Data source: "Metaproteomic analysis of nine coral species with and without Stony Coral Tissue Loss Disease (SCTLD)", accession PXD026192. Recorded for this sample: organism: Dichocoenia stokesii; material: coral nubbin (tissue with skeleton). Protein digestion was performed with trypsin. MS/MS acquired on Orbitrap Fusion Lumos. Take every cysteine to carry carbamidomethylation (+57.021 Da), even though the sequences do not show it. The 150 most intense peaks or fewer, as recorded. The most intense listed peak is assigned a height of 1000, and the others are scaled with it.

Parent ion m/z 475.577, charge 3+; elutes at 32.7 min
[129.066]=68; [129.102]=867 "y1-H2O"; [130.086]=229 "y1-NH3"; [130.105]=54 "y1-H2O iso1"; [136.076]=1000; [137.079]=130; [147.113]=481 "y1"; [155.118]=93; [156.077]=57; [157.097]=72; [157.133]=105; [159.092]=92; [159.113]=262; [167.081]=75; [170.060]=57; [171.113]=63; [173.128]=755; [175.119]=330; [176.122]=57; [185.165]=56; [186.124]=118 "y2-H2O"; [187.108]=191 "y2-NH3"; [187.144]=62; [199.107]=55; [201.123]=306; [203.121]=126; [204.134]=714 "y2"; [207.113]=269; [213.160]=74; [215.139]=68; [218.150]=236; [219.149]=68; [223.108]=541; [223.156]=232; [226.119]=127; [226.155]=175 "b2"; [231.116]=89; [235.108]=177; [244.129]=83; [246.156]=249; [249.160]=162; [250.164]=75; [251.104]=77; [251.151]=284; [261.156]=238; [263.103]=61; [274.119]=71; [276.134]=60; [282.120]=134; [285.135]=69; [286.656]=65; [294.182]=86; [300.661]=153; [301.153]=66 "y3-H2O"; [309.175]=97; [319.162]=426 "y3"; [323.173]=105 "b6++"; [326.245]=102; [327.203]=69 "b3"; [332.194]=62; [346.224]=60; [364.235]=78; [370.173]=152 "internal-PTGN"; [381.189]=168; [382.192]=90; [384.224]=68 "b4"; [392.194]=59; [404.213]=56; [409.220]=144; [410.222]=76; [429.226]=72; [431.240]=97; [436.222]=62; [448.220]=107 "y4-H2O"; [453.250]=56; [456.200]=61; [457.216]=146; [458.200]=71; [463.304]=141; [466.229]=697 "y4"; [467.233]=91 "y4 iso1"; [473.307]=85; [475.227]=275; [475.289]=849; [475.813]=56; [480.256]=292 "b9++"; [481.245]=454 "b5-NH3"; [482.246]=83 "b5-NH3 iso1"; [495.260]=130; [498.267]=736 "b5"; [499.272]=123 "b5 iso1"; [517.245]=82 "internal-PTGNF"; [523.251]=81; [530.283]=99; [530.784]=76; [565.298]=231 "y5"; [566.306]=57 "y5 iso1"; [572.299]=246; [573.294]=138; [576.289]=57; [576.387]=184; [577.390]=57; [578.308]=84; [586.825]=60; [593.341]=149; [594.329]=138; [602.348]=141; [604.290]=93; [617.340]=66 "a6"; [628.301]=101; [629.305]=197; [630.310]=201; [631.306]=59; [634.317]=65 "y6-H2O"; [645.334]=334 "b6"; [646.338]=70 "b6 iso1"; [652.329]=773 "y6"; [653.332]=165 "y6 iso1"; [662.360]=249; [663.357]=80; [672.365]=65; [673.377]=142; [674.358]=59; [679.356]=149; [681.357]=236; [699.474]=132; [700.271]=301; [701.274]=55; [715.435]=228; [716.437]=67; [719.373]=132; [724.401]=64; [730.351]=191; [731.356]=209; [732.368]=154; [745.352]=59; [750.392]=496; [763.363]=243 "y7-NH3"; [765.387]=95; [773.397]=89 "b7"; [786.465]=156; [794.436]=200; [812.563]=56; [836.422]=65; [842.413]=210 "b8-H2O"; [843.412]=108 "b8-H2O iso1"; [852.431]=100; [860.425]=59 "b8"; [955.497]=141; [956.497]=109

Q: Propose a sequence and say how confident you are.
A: KPTGNFQSVFDGK (99%)

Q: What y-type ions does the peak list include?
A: y1, y2, y3, y4, y5 and y6.

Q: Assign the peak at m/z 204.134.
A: The ion y2 accounts for m/z 204.134: the last 2 residues (GK), charge 1+.